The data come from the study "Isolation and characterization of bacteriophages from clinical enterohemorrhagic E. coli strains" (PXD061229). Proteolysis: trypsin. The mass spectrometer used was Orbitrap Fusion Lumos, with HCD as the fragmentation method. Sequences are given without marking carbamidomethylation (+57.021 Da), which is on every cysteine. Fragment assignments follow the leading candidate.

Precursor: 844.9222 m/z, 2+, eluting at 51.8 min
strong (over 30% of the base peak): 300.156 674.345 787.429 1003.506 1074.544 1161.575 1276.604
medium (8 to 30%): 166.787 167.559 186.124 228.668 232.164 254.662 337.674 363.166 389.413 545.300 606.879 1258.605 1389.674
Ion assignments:
| m/z | ion |
|---|---|
| 545.300 | y4 |
| 674.345 | y5 |
| 787.429 | y6 |
| 1003.506 | y8 |
| 1074.544 | y9 |
| 1161.575 | y10 |
| 1276.604 | y11 |
| 1389.674 | y12 |
| 300.156 | b3 |
| 1258.605 | y11-H2O |
Ranked matches: {"ADIIDSASEIEELQR": "uncertain, 50%", "ADLIDSASEIEELQR": "uncertain, 50%"}
Mass alone cannot separate the I and L versions.
Observed mass: 1687.830 Da